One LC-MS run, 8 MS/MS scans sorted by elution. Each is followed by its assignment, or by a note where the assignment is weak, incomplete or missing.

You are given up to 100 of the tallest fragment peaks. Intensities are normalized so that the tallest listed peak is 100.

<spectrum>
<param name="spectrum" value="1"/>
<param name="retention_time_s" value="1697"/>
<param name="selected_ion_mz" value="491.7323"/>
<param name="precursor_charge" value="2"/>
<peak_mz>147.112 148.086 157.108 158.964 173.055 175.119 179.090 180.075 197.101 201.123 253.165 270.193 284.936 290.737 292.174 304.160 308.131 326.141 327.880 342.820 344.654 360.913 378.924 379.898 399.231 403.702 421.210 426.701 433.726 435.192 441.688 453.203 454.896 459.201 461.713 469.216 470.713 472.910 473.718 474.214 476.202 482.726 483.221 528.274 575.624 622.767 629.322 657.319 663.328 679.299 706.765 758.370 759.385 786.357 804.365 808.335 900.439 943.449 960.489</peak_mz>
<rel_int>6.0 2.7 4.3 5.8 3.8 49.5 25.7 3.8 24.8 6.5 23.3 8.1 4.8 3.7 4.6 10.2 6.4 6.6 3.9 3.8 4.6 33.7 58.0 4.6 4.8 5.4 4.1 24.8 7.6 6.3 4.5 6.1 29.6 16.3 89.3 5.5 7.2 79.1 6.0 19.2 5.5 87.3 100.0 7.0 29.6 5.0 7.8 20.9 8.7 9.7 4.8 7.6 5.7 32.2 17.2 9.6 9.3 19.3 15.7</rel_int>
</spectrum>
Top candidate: LREEEER with a sodium ion in place of a proton (+21.982 Da); the site is not settled (0.90)
Measured neutral mass: 981.450 Da
Fragment assignments: 175.12 is y1, 326.14 is y2, 435.19 is y6++, 270.19 is b2, 399.23 is b3, 528.27 is b4, 657.32 is b5, 808.34 is b6, 157.11 is y1-H2O, 308.13 is y2-H2O, 253.17 is b2-NH3, 629.32 is a5, 482.73 is p-H2O++, 483.22 is p-NH3++

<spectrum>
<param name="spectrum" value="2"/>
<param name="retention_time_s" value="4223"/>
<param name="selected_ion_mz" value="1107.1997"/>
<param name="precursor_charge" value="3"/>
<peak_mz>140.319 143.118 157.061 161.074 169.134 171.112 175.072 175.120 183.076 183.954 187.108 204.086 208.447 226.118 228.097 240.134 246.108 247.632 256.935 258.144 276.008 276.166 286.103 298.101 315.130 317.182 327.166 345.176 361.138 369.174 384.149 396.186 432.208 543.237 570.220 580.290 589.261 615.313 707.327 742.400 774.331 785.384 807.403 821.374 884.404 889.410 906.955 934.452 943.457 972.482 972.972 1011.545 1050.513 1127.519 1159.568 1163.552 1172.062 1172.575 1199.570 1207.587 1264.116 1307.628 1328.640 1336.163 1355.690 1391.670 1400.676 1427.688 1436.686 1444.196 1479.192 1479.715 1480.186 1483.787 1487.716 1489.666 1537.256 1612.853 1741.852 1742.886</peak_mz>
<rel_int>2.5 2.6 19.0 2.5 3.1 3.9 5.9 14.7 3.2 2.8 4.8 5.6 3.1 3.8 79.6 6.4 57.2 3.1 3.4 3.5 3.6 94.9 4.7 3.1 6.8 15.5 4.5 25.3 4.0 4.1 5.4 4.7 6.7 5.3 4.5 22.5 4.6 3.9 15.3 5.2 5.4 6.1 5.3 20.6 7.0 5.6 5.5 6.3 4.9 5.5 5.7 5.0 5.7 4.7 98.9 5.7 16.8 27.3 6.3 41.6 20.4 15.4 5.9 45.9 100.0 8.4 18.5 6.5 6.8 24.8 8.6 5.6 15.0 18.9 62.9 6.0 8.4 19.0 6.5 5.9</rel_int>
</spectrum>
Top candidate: SSAVSSEGSLAENGVMAEEKPVPQLNGSTADTR with an M+1 precursor (0.99)
Modified residues: none
Molecular formula: C135H224N40O55S
Intensity explained: 83%
Measured neutral mass: 3318.577 Da (M+1 peak)
Fragment assignments: 175.12 is y1, 276.17 is y2, 707.33 is y7, 821.37 is y8, 934.45 is y9, 1159.57 is y11, 580.29 is y11++, 1355.69 is y13, 1483.79 is y14, 742.40 is y14++, 1612.85 is y15, 1741.85 is y16, 906.96 is y17++, 972.48 is y18++, 1050.51 is y20++, 1172.06 is y22++, 1207.59 is y23++, 1264.12 is y24++, 1307.63 is y25++, 1336.16 is y26++, 1400.68 is y27++, 1444.20 is y28++, 1487.72 is y29++, 1537.26 is y30++, 175.07 is b2, 246.11 is b3, 345.18 is b4, 432.21 is b5, 1163.55 is y22-NH3++, 1391.67 is y27-H2O++, 1479.19 is y29-NH3++, 157.06 is b2-H2O, 228.10 is b3-H2O, 327.17 is b4-H2O, 774.33 is b9-H2O, 1489.67 is b16-NH3, 317.18 is a4, 143.12 is int. AV-CO, 171.11 is int. AV, 187.11 is int. VS, 226.12 is int. PQ, 240.13 is int. EK-H2O, 258.14 is int. EK, 315.13 is int. AEN, 361.14 is int. SSEG

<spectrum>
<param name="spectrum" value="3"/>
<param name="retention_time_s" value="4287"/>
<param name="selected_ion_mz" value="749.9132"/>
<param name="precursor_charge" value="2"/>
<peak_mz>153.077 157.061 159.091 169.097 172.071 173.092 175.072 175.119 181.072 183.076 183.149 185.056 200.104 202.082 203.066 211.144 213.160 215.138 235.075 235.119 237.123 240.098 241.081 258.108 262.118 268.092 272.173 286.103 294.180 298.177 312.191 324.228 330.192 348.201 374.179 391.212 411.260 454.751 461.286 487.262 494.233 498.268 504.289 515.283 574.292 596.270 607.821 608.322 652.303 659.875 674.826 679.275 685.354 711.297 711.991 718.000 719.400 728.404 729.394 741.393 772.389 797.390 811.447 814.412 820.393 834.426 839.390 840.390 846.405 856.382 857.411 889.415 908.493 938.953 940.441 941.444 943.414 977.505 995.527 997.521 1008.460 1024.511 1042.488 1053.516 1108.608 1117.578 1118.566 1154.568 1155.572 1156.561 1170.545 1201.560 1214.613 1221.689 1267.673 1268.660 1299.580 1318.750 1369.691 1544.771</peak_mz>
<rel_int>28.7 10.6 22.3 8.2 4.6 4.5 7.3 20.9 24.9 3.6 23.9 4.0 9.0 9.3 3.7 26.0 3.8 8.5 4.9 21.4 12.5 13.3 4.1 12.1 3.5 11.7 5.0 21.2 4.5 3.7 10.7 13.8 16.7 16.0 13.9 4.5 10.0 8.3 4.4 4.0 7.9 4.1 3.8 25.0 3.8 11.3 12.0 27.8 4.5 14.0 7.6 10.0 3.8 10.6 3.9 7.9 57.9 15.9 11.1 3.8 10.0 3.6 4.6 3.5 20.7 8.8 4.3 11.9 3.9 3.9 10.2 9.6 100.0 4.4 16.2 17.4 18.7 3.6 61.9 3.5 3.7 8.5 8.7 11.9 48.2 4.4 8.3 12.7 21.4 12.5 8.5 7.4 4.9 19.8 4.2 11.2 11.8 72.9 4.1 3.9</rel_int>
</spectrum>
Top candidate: (+43.01)-HPLLSPGGPQSPLR (0.90)
Modified residues: carbamylation on the N-terminus
Molecular formula: C66H107N21O19
Error: +4.4 ppm
Intensity explained: 35%
Measured neutral mass: 1497.812 Da
Fragment assignments: 175.12 is y1, 811.45 is y8, 908.49 is y9, 454.75 is y9++, 995.53 is y10, 498.27 is y10++, 1108.61 is y11, 1221.69 is y12, 1318.75 is y13, 659.88 is y13++, 181.07 is b1, 391.21 is b3, 504.29 is b4, 977.51 is y10-H2O, 153.08 is a1, 741.39 is p-NH3++, 298.18 is int. LSP, 324.23 is int. PLL, 411.26 is int. PLLS

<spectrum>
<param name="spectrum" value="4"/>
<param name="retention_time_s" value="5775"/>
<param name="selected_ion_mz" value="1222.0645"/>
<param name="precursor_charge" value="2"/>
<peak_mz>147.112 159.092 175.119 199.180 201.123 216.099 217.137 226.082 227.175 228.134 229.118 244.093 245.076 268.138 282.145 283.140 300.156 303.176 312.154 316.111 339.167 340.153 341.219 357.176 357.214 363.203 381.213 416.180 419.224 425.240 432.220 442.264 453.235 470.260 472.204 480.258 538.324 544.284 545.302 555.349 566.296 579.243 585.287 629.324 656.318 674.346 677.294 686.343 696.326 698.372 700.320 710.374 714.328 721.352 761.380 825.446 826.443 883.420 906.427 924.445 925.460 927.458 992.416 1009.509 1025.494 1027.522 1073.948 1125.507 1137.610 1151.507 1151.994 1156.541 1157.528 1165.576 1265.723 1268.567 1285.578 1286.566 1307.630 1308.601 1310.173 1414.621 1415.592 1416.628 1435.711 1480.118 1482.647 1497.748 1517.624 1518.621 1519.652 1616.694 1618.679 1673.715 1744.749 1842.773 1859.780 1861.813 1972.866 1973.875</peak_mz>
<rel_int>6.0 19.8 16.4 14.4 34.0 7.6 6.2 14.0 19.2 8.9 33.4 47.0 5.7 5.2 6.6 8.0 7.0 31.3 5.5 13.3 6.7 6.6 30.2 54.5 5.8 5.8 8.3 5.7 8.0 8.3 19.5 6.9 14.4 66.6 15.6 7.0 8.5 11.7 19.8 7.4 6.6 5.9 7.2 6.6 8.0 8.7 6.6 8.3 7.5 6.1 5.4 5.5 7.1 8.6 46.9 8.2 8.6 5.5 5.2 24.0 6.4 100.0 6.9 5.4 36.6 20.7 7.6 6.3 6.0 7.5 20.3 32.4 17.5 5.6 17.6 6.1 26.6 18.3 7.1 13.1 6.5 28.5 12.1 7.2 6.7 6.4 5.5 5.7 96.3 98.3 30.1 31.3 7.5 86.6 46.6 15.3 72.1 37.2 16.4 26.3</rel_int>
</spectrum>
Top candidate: ILNEIDAGVCEEMTYSEIEQR with an M+1 precursor (0.99)
Modified residues: none
Molecular formula: C102H164N26O39S2
Intensity explained: 64%
Measured neutral mass: 2442.114 Da (M+1 peak)
Fragment assignments: 175.12 is y1, 303.18 is y2, 432.22 is y3, 545.30 is y4, 674.35 is y5, 761.38 is y6, 924.45 is y7, 1025.49 is y8, 1156.54 is y9, 1285.58 is y10, 1414.62 is y11, 1517.62 is y12, 1616.69 is y13, 1673.72 is y14, 1744.75 is y15, 1859.78 is y16, 1972.87 is y17, 227.18 is b2, 341.22 is b3, 470.26 is b4, 698.37 is b6, 906.43 is y7-H2O, 1842.77 is y16-NH3, 453.24 is b4-NH3, 1268.57 is b12-H2O, 199.18 is a2, 442.26 is a4, 201.12 is int. ID-CO, 216.10 is int. NE-CO, 226.08 is int. NE-H2O, 228.13 is int. LN, 229.12 is int. ID, 244.09 is int. NE, 300.16 is int. IDA, 339.17 is int. LNE-H2O, 357.18 is int. LNE, 472.20 is int. NEID, 1518.62 is y12 M+1, 1973.88 is y17 M+1

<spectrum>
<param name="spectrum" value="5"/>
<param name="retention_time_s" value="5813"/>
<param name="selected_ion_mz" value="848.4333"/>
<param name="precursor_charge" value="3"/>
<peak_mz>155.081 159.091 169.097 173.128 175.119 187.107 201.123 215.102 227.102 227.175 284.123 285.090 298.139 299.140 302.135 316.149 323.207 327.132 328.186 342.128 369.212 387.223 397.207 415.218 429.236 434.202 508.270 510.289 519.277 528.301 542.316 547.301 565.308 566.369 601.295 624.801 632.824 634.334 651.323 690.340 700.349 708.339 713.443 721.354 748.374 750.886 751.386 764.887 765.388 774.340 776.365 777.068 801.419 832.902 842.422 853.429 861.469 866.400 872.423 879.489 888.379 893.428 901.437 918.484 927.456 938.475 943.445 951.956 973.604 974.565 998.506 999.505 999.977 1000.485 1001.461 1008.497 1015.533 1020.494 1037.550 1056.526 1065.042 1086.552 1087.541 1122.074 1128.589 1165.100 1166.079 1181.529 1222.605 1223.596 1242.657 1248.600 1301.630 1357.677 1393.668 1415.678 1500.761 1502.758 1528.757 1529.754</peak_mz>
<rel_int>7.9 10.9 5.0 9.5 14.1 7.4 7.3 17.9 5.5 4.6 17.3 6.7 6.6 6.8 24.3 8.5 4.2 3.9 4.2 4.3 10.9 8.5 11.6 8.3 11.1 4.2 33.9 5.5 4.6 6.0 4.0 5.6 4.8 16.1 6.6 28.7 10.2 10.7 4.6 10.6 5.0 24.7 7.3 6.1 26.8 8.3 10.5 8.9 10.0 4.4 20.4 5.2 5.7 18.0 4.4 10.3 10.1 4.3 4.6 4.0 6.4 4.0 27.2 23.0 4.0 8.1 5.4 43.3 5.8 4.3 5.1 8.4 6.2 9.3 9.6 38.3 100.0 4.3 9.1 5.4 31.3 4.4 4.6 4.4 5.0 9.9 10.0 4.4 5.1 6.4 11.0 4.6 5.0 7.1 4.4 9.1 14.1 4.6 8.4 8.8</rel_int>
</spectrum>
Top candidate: VDSILLTHIGDDNLPGINSMLQR plus a sodium ion in place of a proton (+21.982 Da), site not determined (0.90)
Measured neutral mass: 2542.278 Da
Fragment assignments: 175.12 is y1, 547.30 is y4, 634.33 is y5, 748.37 is y6, 861.47 is y7, 918.48 is y8, 1015.53 is y9, 508.27 is y9++, 1242.66 is y11, 690.34 is y12++, 776.37 is y14++, 832.90 is y15++, 901.44 is y16++, 951.96 is y17++, 1008.50 is y18++, 1065.04 is y19++, 1165.10 is y21++, 777.07 is y21+++, 1222.61 is y22++, 215.10 is b2, 302.14 is b3, 415.22 is b4, 528.30 is b5, 879.49 is b8, 1301.63 is b12, 651.32 is b12++, 1415.68 is b13, 708.34 is b13++, 1528.76 is b14, 764.89 is b14++, 998.51 is y9-NH3, 943.45 is y17-NH3++, 999.98 is y18-NH3++, 1056.53 is y19-NH3++, 284.12 is b3-H2O, 397.21 is b4-H2O, 510.29 is b5-H2O, 974.57 is b9-H2O, 187.11 is a2, 387.22 is a4, 1500.76 is a14, 842.42 is p-H2O+++, 155.08 is int. PG, 173.13 is int. SI-CO, 201.12 is int. SI, 227.18 is int. IL, 298.14 is int. DSI-H2O, 316.15 is int. DSI, 429.24 is int. DSIL, 765.39 is b14++ M+1, 1000.49 is y18-NH3++ M+1, 1529.75 is b14 M+1

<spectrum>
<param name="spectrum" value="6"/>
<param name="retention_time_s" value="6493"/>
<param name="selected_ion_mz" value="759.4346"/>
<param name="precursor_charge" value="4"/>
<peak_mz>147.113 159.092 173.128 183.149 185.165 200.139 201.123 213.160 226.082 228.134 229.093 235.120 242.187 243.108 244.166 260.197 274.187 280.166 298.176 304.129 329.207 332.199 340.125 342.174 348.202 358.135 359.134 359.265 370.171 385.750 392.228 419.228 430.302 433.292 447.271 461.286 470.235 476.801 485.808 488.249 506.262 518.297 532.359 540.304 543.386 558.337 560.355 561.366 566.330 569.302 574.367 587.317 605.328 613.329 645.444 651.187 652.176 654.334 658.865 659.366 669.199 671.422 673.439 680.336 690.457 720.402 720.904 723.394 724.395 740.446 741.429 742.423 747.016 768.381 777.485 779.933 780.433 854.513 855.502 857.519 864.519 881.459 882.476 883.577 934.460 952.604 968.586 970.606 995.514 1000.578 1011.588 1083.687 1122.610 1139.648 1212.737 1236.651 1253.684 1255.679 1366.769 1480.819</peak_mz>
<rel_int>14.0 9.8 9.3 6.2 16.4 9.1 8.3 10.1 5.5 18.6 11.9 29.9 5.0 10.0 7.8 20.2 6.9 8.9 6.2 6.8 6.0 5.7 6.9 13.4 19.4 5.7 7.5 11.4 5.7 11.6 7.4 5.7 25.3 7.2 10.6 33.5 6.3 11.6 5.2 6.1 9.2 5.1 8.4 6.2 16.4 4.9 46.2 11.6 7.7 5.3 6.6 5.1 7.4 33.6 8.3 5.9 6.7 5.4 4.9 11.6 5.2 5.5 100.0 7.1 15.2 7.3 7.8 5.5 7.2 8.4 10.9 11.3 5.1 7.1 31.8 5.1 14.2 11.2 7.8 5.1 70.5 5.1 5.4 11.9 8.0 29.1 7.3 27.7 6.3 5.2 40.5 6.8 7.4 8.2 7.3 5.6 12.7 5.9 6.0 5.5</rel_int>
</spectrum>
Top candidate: VLPHLIPLSIENNLNLNQFSSFIAVIK with an M+1 precursor (0.98)
Modified residues: none
Molecular formula: C142H229N35O38
Intensity explained: 69%
Measured neutral mass: 3033.709 Da (M+1 peak)
Fragment assignments: 147.11 is y1, 260.20 is y2, 359.27 is y3, 430.30 is y4, 543.39 is y5, 690.46 is y6, 777.49 is y7, 864.52 is y8, 1011.59 is y9, 1139.65 is y10, 1253.68 is y11, 1366.77 is y12, 1480.82 is y13, 213.16 is b2, 447.27 is b4, 560.36 is b5, 673.44 is b6, 385.75 is b7++, 883.58 is b8, 970.61 is b9, 485.81 is b9++, 1083.69 is b10, 1212.74 is b11, 242.19 is y2-H2O, 1122.61 is y10-NH3, 1236.65 is y11-NH3, 952.60 is b9-H2O, 476.80 is b9-H2O++, 185.17 is a2, 532.36 is a5, 645.44 is a6, 173.13 is int. LS-CO, 200.14 is int. NL-CO, 201.12 is int. LS, 228.13 is int. NL, 229.09 is int. NN, 235.12 is int. PH, 243.11 is int. NQ, 280.17 is int. PLS-H2O, 298.18 is int. PLS, 332.20 is int. FIA, 340.13 is int. ENN-H2O, 342.17 is int. NNL, 348.20 is int. LPH, 358.14 is int. ENN, 419.23 is int. SFIA, 461.29 is int. LPHL, 470.24 is int. NLNQ, 540.30 is int. PLSIE, 558.34 is int. PHLIP, 671.42 is int. PHLIPL

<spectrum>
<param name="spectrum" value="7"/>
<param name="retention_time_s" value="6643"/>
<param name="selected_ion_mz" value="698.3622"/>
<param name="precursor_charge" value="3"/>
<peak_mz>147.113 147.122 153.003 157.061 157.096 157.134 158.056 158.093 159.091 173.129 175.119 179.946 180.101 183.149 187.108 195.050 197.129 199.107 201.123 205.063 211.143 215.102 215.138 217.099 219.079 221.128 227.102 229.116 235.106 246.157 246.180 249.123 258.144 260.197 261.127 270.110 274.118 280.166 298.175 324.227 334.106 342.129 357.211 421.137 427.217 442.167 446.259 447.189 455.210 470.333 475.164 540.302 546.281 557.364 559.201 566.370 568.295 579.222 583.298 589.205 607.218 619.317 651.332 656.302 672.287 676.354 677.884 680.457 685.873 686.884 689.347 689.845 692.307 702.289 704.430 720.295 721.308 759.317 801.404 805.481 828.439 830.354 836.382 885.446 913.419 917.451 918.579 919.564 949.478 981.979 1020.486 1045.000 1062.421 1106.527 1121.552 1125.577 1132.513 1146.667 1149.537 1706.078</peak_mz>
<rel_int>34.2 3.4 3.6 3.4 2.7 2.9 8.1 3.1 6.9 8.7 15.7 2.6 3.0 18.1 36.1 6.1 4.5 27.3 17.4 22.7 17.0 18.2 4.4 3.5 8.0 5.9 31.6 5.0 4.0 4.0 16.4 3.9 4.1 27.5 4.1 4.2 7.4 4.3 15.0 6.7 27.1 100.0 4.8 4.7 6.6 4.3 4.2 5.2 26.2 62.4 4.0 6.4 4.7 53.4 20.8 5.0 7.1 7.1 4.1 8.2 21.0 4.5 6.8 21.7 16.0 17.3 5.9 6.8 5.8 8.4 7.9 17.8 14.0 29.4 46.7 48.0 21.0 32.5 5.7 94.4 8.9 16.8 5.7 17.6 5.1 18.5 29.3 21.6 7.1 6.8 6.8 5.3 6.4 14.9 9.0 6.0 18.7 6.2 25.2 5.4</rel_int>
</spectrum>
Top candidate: M(+15.99)GESWIPEDLLTFSPILK with an M+1 precursor (0.99)
Modified residues: oxidation on M1
Molecular formula: C97H150N20O29S
Intensity explained: 49%
Measured neutral mass: 2092.065 Da (M+1 peak)
Fragment assignments: 147.11 is y1, 260.20 is y2, 470.33 is y4, 557.36 is y5, 704.43 is y6, 805.48 is y7, 1146.67 is y10, 686.88 is y12++, 205.06 is b2, 334.11 is b3, 421.14 is b4, 607.22 is b5, 720.30 is b6, 677.88 is y12-H2O++, 270.11 is b3-CH4SO, 589.21 is b5-H2O, 656.30 is b6-CH4SO, 702.29 is b6-H2O, 579.22 is a5, 692.31 is a6, 280.17 is int. SPI-H2O, 298.18 is int. SPI, 324.23 is int. PIL, 342.13 is int. PED, 455.21 is int. IPED, 568.30 is int. PEDLL, 159.09 is Imm-W

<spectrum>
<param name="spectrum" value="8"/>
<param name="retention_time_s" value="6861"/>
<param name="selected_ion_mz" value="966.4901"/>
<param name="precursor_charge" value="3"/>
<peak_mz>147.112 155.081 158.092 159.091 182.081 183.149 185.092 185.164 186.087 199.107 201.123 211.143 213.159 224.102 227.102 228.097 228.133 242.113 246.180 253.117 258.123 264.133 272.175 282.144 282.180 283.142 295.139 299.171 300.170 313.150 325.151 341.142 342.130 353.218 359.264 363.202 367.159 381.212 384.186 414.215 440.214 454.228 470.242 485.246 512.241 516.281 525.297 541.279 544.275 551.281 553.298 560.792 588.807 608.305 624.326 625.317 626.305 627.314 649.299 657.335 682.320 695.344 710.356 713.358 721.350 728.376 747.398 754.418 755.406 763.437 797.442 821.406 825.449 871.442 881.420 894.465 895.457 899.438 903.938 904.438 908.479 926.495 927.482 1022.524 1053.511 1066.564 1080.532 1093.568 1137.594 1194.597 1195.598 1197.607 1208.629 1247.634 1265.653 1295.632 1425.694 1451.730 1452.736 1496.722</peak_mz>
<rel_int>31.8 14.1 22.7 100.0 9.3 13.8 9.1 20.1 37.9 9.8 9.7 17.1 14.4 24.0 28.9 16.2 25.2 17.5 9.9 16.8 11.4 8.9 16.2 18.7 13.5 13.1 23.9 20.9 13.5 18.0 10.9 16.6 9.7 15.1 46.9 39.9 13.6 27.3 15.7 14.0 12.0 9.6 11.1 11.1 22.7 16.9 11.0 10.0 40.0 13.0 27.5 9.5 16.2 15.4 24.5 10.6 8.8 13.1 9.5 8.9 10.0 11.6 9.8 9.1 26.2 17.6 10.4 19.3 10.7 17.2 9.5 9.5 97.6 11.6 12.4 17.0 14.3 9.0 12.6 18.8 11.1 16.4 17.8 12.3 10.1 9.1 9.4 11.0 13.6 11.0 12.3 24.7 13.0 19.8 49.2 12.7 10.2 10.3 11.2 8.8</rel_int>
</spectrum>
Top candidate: WPDLHSHHELKAIENCEYAFSLKK with an M+2 precursor (0.25)
Measured neutral mass: 2896.448 Da (M+2 peak)
Fragment assignments: 147.11 is y1, 1080.53 is y18++, 512.24 is b4, 649.30 is b5, 325.15 is b5++, 1451.73 is b12, 904.44 is b15++, 682.32 is b11-NH3++, 159.09 is Imm-W, 1452.74 is b12 M+1

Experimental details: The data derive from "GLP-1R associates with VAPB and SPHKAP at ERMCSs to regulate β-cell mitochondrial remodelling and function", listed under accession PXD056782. The biological material was derived from Rattus norvegicus. Sample details: material: beta cell line (insulinoma cells); extract: anti-FLAG co-immunoprecipitate, on-bead tryptic digest. enzyme=trypsin. Fragmentation was carried out by HCD, with Q Exactive as the instrument.